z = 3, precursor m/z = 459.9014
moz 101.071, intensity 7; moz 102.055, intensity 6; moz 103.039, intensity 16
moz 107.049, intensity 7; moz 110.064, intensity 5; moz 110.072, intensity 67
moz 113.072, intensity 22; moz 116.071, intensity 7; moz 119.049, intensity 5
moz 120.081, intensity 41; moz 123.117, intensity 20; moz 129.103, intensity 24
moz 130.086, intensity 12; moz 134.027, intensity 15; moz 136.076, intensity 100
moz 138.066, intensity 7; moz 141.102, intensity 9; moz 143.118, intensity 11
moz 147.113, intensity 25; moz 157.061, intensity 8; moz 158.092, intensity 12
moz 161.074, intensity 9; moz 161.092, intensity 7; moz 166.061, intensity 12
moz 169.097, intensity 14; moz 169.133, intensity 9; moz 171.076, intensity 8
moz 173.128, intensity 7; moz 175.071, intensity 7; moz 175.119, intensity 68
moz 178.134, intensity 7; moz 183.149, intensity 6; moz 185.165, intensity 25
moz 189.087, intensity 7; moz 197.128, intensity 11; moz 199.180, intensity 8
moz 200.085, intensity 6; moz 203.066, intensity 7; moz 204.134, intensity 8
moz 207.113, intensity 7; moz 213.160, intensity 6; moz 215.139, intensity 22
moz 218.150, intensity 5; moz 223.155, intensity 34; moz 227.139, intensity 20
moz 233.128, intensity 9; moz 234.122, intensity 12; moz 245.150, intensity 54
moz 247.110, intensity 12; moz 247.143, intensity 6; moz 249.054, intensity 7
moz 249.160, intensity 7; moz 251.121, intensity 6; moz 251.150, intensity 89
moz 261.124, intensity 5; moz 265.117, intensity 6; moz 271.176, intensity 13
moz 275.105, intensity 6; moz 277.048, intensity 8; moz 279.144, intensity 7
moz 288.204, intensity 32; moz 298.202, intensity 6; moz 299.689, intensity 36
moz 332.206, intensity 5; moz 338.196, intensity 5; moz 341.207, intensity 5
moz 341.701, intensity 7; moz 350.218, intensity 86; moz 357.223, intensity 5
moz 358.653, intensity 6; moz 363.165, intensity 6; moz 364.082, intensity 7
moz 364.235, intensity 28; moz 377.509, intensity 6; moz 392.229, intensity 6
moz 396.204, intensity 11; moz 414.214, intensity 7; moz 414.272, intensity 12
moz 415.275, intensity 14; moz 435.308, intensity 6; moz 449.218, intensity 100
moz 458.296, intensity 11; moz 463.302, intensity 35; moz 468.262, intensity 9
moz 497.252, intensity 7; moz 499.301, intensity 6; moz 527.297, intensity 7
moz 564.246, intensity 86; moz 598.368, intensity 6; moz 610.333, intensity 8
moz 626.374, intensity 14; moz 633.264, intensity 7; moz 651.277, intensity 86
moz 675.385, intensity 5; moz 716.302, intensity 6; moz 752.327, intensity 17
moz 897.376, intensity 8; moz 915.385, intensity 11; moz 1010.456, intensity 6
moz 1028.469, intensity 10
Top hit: unidentified

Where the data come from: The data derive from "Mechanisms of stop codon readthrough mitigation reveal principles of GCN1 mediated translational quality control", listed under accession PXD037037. The study's record names Caenorhabditis elegans and Homo sapiens. Digested with trypsin. MS/MS on Q Exactive HF, fragmentation by HCD.